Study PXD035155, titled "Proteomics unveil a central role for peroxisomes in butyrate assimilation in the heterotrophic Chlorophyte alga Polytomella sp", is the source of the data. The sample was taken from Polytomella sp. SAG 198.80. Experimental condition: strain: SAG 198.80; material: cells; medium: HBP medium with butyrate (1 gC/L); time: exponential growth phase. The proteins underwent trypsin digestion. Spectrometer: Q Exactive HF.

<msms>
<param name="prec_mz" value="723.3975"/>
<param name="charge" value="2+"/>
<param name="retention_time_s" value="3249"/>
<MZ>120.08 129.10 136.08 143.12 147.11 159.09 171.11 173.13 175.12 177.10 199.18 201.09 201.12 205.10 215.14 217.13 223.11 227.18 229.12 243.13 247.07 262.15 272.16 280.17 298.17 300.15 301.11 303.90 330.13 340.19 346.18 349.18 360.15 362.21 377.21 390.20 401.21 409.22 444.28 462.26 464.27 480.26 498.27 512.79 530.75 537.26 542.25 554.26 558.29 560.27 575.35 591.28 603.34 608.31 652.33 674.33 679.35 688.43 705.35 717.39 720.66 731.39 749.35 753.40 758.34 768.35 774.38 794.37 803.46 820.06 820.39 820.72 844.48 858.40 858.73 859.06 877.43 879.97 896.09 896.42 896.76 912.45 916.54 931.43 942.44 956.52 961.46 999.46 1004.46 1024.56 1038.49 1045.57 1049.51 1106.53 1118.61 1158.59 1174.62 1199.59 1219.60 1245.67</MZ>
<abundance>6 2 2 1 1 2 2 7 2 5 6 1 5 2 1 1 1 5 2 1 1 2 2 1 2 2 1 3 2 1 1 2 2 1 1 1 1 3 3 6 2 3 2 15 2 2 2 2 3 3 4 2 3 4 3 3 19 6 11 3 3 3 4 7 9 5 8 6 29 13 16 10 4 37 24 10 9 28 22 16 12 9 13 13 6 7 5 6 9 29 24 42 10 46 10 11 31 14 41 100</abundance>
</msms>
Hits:
#1 TVAEEIDLLISSR [0.99]
Molecular formula: C62H108N16O23 | Bonds covered: 11 of 12 | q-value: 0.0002 | Measured neutral mass: 1444.780 Da
What each peak is: 173.13 [a2] | 175.12 [y1] | 201.12 [b2] | 262.15 [y2] | 272.16 [b3] | 300.15 [internal VAE] | 330.13 [internal AEE] | 349.18 [y3] | 401.21 [b4] | 462.26 [y4] | 575.35 [y5] | 688.43 [y6] | 758.34 [b7] | 803.46 [y7] | 916.54 [y8] | 1045.57 [y9] | 1174.62 [y10] | 1245.67 [y11]